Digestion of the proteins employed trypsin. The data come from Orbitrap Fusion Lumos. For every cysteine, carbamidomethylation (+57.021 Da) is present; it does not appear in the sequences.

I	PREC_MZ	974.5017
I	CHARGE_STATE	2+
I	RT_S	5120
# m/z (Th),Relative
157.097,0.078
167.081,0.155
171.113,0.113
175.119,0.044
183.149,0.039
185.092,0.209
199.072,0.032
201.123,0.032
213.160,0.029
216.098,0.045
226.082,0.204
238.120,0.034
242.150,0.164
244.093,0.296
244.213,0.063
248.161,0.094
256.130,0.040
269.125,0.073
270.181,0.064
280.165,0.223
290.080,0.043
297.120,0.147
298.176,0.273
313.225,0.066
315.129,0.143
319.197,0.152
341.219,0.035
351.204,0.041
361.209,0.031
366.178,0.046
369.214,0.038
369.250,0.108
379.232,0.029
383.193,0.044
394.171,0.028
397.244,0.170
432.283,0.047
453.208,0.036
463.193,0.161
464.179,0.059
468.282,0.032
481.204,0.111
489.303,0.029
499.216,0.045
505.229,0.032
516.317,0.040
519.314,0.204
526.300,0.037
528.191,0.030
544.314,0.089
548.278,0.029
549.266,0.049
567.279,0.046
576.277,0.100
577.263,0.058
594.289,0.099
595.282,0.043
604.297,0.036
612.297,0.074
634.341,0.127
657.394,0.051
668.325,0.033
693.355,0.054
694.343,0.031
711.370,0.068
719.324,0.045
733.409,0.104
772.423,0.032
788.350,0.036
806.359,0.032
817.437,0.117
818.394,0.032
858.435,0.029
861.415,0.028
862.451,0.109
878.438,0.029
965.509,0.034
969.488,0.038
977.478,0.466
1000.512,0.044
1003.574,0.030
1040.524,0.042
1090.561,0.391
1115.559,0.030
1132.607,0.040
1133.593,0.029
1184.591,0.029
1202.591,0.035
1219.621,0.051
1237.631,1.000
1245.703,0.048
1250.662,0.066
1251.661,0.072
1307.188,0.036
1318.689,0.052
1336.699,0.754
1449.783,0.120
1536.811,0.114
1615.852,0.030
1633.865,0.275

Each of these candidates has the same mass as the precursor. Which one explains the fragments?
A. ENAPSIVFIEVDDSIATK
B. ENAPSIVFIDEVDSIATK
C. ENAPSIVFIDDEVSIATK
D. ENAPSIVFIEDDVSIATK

Pick B, ENAPSIVFIDEVDSIATK. Matches (b and y ions) = 19 for A, 21 for B, 19 for C and 19 for D.

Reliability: 99%
Fragment annotation:
mz,ion
248.161,y2
319.197,y3
432.283,y4
519.314,y5
634.341,y6
733.409,y7
862.451,y8
977.478,y9
1090.561,y10
1237.631,y11
1336.699,y12
1449.783,y13
1536.811,y14
1633.865,y15
817.437,y15^2+
244.093,b2
315.129,b3
499.216,b5
612.297,b6
711.370,b7
858.435,b8
1219.621,y11-18
1318.689,y12-18
1615.852,y15-18
226.082,b2-18
297.120,b3-18
394.171,b4-18
481.204,b5-18
594.289,b6-18
693.355,b7-18
694.343,b7-17
216.098,a2
157.097,internal PS-28
167.081,internal PS-18
185.092,internal PS
201.123,internal SI
213.160,internal IV
238.120,internal APS-18
256.130,internal APS
280.165,internal PSI-18
298.176,internal PSI
369.214,internal APSI
397.244,internal PSIV
505.229,internal FIDE
544.314,internal PSIVF
657.394,internal PSIVFI